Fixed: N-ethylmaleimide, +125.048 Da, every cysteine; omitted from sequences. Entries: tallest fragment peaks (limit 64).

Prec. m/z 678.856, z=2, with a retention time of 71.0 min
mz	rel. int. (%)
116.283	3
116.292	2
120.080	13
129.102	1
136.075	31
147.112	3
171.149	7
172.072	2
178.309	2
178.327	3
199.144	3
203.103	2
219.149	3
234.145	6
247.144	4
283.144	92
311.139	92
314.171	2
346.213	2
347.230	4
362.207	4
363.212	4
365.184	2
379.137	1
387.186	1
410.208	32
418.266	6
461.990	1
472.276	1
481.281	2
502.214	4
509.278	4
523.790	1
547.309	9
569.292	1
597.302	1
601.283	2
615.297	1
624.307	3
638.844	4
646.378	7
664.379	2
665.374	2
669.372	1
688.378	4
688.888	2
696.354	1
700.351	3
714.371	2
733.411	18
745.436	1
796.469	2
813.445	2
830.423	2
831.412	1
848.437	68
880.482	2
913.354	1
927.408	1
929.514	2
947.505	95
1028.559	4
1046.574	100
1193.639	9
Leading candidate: YFVVDSVEALSK - firm
Modifications: none
Bonds covered: 11 of 11
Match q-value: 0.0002
Fragment annotation:
immonium F	120.080
y1-H2O	129.102
immonium Y	136.075
y1	147.112
internal-VV-CO	171.149
internal-VV	199.144
internal-FV-CO	219.149
y2	234.145
internal-FV	247.144
a2	283.144
b2	311.139
internal-VVD	314.171
internal-FVV	346.213
y3	347.230
internal-SVEA	387.186
b3	410.208
y4	418.266
a4	481.281
b4	509.278
y10^2	523.790
y5	547.309
b5	624.307
y6	646.378
y7	733.411
y8-H2O	830.423
y8-NH3	831.412
y8	848.437
y9	947.505
y10-H2O	1028.559
y10	1046.574
y11	1193.639

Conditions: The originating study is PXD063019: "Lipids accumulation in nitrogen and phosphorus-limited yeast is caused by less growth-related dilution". The study's record names Yarrowia lipolytica and Rhodotorula toruloides. Experimental condition: strain: IFO0880; material: cells; method: label-free data-dependent acquisition, Orbitrap Fusion Lumos. Cleavage enzyme: trypsin. Fragmentation technique: HCD.